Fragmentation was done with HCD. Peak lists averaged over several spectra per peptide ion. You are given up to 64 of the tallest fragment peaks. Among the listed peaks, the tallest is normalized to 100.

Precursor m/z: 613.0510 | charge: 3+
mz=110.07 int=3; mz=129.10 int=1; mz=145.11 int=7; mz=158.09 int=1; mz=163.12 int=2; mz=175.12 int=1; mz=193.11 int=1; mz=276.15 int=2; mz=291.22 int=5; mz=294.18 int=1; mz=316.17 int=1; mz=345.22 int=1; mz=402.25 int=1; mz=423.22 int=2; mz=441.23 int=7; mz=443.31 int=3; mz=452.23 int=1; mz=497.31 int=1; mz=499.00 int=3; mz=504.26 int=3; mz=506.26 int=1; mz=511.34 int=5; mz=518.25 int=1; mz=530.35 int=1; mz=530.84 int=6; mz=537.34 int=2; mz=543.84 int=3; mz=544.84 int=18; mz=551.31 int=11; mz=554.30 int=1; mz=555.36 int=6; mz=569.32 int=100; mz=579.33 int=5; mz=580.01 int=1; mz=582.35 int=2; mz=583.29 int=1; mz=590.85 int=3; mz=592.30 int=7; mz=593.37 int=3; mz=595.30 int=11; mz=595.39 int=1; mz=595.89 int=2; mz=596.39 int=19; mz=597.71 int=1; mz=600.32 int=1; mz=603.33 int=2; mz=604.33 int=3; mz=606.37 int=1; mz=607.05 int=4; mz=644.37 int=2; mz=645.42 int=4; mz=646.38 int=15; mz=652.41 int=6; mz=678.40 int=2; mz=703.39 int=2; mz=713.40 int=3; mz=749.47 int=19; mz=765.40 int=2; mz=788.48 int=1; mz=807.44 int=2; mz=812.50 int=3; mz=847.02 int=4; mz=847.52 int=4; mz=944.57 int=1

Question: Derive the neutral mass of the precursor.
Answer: Using (m/z − 1.00728) × 3, the mass is 1836.131 Da.

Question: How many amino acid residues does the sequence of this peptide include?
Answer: 14 residues long.

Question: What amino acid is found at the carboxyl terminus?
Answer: Arginine (R)

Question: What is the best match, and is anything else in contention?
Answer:
* [+144.1021]-K[+144.1021]GGDGIK[+144.1021]PPPIIGR | 99%

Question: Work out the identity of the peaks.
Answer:
| m/z | ion |
|---|---|
| 145.11 | tag ion |
| 158.09 | y1-NH3 |
| 175.12 | y1 |
| 345.22 | y3 |
| 443.31 | int GIK[+144.1021] |
| 511.34 | y8++ |
| 544.84 | b7++ |
| 555.36 | y5 |
| 593.37 | b8++ |
| 596.39 | y10++ |
| 607.05 | precursor-H2O+++ |
| 646.38 | b4 |
| 652.41 | y6 |
| 703.39 | b5 |
| 749.47 | y7 |

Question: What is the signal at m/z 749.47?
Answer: m/z 749.47 is due to y7, that is, the last 7 residues (PPPIIGR), charge 1+.